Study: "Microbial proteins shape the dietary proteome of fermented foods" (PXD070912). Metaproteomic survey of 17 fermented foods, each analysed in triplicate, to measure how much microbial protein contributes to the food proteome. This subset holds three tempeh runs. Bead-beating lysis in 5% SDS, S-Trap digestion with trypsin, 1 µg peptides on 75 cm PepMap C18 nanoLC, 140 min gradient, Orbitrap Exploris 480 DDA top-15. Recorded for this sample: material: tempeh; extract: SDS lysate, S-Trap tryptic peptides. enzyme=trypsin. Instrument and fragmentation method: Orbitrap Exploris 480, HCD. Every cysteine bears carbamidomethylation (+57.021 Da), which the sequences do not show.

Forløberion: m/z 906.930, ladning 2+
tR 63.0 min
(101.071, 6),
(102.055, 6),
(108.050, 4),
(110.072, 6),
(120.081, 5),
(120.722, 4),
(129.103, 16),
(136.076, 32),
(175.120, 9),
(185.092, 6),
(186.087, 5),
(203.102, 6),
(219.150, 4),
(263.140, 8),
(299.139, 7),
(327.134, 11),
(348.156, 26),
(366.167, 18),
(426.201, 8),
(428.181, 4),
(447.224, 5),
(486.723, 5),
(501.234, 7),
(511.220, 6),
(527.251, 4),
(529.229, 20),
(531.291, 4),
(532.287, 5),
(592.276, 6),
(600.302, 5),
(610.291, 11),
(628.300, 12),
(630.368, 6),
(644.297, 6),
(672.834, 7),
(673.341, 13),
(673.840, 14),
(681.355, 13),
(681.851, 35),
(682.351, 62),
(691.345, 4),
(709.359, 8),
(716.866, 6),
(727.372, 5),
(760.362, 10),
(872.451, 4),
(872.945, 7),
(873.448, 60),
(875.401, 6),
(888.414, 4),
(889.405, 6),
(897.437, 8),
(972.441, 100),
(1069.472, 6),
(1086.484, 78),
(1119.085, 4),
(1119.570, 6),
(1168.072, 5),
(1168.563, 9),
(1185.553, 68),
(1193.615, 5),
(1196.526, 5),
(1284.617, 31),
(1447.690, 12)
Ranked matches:
1. TTYYVVNPDNDENLR - 0.99
Modifications: none | Chemical formula: C78H117N21O29 | Calculated mass: 1811.8326 Da | Matched intensity: 59% | Cleavages seen: 9 of 14 | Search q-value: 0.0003 | Peptide ends: one end was not made by the enzyme
Assigned peaks: imm. E 102.055, imm. Y 136.076, y1 175.120, b2-H2O 185.092, b2 203.102, internal YV 263.140, internal YY-CO 299.139, internal YY 327.134, b3-H2O 348.156, b3 366.167, internal YYV 426.201, internal TYY 428.181, y8(2+) 486.723, a4 501.234, b4-H2O 511.220, internal TYYV 527.251, b4 529.229, y4 531.291, a5 600.302, b5-H2O 610.291, b5 628.300, b6-H2O 709.359, b6 727.372, y6 760.362, y8 972.441, y9 1086.484, y10 1185.553, y11 1284.617, y12 1447.690